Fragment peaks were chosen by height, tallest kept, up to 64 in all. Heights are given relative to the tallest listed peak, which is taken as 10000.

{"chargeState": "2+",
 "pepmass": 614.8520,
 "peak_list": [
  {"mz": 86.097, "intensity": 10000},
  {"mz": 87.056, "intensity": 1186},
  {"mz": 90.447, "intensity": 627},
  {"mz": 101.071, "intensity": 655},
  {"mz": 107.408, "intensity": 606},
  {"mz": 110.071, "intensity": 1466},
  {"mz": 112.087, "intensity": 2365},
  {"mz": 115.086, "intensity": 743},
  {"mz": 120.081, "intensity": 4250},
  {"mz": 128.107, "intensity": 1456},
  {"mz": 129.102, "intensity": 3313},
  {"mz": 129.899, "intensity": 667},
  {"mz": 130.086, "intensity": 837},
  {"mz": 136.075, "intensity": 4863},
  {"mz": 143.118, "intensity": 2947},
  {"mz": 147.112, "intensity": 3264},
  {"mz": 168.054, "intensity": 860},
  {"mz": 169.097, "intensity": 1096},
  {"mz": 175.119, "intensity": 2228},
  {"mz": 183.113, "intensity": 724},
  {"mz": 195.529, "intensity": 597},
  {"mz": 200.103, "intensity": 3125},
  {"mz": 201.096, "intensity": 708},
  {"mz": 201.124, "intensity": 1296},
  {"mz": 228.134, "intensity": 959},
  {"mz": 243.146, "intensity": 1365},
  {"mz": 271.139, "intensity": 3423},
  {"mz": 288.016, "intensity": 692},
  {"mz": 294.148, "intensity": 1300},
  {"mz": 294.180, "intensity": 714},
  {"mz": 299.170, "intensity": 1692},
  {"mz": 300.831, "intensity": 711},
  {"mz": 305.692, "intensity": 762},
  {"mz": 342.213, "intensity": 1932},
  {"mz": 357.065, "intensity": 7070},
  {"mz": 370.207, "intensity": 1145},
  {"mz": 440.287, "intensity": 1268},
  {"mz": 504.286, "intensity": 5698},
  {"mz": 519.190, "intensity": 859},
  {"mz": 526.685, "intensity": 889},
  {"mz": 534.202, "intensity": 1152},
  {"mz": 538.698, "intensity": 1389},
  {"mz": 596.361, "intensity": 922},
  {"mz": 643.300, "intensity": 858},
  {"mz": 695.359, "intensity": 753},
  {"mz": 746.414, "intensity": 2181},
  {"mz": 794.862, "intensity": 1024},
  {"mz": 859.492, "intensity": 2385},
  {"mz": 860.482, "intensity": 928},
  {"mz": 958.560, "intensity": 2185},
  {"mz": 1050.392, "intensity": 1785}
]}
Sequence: AAGAVILEPIM(ox)K
Estimated confidence: secure
Modifications: oxidation on M11 | Molecular formula: C55H97N13O16S | Explained intensity: 49% | Backbone bonds with an ion: 7 of 11 | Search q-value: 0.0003 | Protein: Elongation factor G (fusA, A0A1M5L9A9) | Position in protein: 619-630 | Neutral mass: 1227.689 Da
Identified fragments: immonium L/I 86.097; a2 115.086; y1-H2O 129.102; y1-NH3 130.086; y1 147.112; b3 200.103; GAV internal 228.134; a4 243.146; b4 271.139; y2 294.148; AGAV internal 299.170; a5 342.213; b5 370.207; y4-CH4SO 440.287; y4 504.286; y6 746.414; y7 859.492; y8 958.560

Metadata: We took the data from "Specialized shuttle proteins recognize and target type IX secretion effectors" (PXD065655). Sample species: Flavobacterium johnsoniae. Conditions of this sample: strain: CJ1827 (streptomycin-resistant derivative of ATCC 17061); material: cell lysate; medium: Casitone Yeast Extract (CYE); extract: anti-GFP co-immunoprecipitation after DSSO cross-linking. Digestion of the proteins employed trypsin. Which instrument? Q Exactive Plus. Fragments with a clear isotope pattern were recalculated as singly charged ions.